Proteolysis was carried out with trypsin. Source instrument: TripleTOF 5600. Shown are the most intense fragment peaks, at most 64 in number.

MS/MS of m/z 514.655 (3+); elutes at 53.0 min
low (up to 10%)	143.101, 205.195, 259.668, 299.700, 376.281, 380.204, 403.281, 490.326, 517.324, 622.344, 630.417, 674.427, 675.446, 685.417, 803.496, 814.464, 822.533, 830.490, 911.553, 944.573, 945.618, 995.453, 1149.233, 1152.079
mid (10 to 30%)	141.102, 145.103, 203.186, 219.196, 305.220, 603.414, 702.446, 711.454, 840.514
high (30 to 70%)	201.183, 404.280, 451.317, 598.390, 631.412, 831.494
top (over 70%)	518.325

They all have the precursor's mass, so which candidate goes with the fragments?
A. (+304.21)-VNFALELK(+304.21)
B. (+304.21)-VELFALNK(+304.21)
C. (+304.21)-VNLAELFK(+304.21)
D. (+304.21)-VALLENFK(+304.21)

Select C ((+304.21)-VNLAELFK(+304.21)). The b and y ion matches total 3 for A, 2 for B, 11 for C and 5 for D.

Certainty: near certain, 99%
Ion assignments: 299.700 y2^2, 376.281 a1, 404.280 b1, 451.317 y1, 490.326 a2, 518.325 b2, 598.390 y2, 603.414 a3, 631.412 b3, 685.417 b4-17, 702.446 b4, 803.496 a5, 814.464 b5-17, 831.494 b5, 840.514 y4, 911.553 y5, 944.573 b6